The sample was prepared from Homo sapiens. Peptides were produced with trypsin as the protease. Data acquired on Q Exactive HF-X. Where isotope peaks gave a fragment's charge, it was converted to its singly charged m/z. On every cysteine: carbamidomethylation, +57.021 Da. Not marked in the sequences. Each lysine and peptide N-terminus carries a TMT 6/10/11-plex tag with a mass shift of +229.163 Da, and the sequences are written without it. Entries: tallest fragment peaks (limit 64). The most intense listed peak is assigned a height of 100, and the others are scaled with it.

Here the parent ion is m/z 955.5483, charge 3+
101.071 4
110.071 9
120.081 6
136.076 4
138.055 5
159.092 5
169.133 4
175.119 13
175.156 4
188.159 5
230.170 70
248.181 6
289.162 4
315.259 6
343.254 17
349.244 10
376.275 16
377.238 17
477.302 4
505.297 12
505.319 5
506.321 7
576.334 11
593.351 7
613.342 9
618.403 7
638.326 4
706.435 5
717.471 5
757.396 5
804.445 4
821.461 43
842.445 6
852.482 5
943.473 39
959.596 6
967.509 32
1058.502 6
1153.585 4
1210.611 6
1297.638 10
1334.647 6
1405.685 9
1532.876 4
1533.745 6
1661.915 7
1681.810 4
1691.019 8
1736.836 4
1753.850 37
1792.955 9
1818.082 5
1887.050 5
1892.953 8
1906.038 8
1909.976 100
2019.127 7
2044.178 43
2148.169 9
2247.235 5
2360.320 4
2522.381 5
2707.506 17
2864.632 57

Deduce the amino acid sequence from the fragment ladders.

Taking the precursor at m/z 955.5483 with its charge of 3+, we get a neutral mass of 2863.623 Da.

The y-ion series, read from the C-terminus, with a start of 19.018 (water plus a proton):
y1 376.275: +357.257 = K(+229.16)
y2 505.319: +129.044 = E
y3 618.403: +113.084 = L/I
y4 717.471: +99.068 = V
y6 959.596: +242.125 = a gap that may be E + L/I (this step gives no order)
y 1818.082: +858.486 = a gap that this step does not resolve
y 2044.178: +226.096 = a gap that may be E + P (this step gives no order)
y 2522.381: +478.203 = a gap that this step does not resolve
From the last y ion to the intact peptide (MH+): 342.25 = L/I with the terminal +229.16

b series, read from the N-terminus, starting from a proton (1.007):
b1 343.254: +342.247 = L/I with the terminal +229.16
b2 506.321: +163.067 = Y
b3 593.351: +87.030 = S
b4 706.435: +113.084 = L/I
b5 821.461: +115.026 = D
b 1532.876: +711.415 = a gap that this step does not resolve
b 1661.915: +129.039 = E
b 1792.955: +131.040 = M
b 1906.038: +113.083 = L/I
b 2019.127: +113.089 = L/I
b 2148.169: +129.042 = E
b 2247.235: +99.066 = V
b 2360.320: +113.085 = L/I
Mass difference, last b ion to MH+ minus H2O: 486.30 = a gap that may be E + K(+229.16) (this step gives no order)

Given the precursor mass, the b ion at 1532.876 and the y ion at 1818.082 break bonds that are 485.32 apart: a gap that may be K(+229.16) + Q (this step gives no order)

These singly charged ions give only part of the sequence: LYSLD[gap 226.096][gap 485.32]EMLLEVLEK. Each L may be isoleucine.

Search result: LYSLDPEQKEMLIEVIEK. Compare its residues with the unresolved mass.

PE weighs 226.095, for the gap of 226.096.
QK(+229.16) weighs 485.316, for the gap of 485.32.
The peptide's calculated mass is 2863.623 Da.

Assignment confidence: confident, 99%
Explained peaks: 101.071 -> imm(Q) | 136.076 -> imm(Y) | 230.170 -> tag ion | 315.259 -> a1 | 343.254 -> b1 | 376.275 -> y1 | 505.319 -> y2 | 506.321 -> b2 | 593.351 -> b3 | 618.403 -> y3 | 706.435 -> b4 | 717.471 -> y4 | 821.461 -> b5 | 959.596 -> y6 | 1532.876 -> b9 | 1661.915 -> b10 | 1792.955 -> b11 | 1818.082 -> y11 | 1906.038 -> b12 | 2019.127 -> b13 | 2044.178 -> y13 | 2148.169 -> b14 | 2247.235 -> b15 | 2360.320 -> b16 | 2522.381 -> y17 | 2864.632 -> precursor